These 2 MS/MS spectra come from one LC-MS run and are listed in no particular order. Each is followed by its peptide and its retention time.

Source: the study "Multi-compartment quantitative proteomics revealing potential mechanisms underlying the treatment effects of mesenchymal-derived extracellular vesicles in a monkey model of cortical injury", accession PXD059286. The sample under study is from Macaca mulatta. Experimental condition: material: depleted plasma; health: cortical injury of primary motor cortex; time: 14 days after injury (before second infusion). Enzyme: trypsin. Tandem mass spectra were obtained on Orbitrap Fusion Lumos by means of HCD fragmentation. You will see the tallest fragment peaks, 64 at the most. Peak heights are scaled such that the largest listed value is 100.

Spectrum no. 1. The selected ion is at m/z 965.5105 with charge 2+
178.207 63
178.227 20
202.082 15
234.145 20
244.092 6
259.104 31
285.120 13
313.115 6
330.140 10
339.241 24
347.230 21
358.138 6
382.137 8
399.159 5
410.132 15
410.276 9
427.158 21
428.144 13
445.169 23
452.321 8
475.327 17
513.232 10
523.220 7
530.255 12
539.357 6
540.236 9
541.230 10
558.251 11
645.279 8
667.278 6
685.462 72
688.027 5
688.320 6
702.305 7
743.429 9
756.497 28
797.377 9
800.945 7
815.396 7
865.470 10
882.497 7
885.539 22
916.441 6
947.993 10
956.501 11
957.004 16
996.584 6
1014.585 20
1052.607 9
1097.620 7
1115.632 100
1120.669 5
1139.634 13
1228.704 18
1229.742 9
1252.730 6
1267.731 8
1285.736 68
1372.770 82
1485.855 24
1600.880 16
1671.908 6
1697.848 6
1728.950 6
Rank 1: SNGADLSGITEEAPLKLSK - very strong, 99%
Marked peaks:
  1115.63 y10
  1372.77 y13
  685.46 y6
  1285.74 y12
  259.10 b3
  756.50 y7
  1485.86 y14
  339.24 internal-PLK
  445.17 b5
  885.54 y8
  427.16 b5-H2O
  347.23 y3
  1014.59 y9
  234.15 y2
  1228.70 y11
  475.33 y4
  1600.88 y15
  957.00 precursor-NH3++
  202.08 b2
  428.14 b5-NH3
  530.26 a6
  558.25 b6
  956.50 precursor-H2O++
  541.23 b6-NH3
  330.14 b4
  410.28 internal-APLK
  743.43 y14++
  797.38 b9-H2O
  540.24 b6-H2O
  1267.73 y12-H2O
  645.28 b7
  452.32 internal-PLKL
  702.31 b8
  815.40 b9
  1097.62 y10-H2O
  800.95 y15++
  1671.91 y16
  358.14 internal-NGAD
  1728.95 y17
  916.44 b10
  996.58 y9-H2O
  539.36 internal-PLKLS
  244.09 internal-GAD
  313.12 b4-NH3
tR = 100.2 min

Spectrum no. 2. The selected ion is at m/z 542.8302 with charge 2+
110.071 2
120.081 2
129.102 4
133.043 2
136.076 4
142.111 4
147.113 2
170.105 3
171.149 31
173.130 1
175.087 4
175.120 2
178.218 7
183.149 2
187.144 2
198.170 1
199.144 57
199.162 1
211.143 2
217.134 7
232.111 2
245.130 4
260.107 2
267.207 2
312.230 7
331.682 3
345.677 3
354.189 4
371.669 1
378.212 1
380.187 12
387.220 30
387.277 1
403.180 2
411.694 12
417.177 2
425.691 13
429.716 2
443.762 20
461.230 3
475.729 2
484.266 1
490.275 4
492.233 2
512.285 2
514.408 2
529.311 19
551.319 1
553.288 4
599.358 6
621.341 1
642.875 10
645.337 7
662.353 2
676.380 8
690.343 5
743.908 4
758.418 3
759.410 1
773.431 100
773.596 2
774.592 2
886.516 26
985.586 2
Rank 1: VVLPFPREK - very strong, 99%
Marked peaks:
  773.43 y6
  199.14 b2
  171.15 a2
  387.22 y6++
  886.52 y7
  443.76 y7++
  529.31 y4
  676.38 y5
  217.13 internal-PF-CO
  312.23 b3
  245.13 internal-PF
  129.10 y1-H2O
  985.59 y8
  183.15 internal-LP-CO
  147.11 y1
  120.08 imm F
  512.29 y4-NH3
  211.14 internal-LP
  378.21 y6-H2O++
tR = 71.6 min